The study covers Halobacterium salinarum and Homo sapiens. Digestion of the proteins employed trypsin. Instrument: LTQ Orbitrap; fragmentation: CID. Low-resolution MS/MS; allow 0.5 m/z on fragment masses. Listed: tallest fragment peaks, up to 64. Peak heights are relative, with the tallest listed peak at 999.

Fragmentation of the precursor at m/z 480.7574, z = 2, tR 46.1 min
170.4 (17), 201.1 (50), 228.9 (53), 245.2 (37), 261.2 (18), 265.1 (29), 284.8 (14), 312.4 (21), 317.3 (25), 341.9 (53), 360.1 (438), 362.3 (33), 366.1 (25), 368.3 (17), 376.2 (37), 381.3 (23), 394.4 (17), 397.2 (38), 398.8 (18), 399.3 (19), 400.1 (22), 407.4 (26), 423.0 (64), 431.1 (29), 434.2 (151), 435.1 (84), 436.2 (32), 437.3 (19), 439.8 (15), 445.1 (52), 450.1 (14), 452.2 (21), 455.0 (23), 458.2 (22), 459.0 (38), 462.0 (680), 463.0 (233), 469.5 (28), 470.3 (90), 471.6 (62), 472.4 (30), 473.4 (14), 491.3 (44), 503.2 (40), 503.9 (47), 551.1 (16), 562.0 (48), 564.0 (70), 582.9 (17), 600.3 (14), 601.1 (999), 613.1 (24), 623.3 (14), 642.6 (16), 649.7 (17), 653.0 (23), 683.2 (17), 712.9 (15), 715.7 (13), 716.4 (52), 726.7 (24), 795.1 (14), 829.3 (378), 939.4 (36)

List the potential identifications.
LGVEAMDLL
P(correct): 0.98

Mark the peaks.
245.2 -> y2 | 360.1 -> y3 | 491.3 -> y4 | 470.3 -> b5 | 601.1 -> b6 | 716.4 -> b7 | 829.3 -> b8 | 381.3 -> b4-H2O | 452.2 -> b5-H2O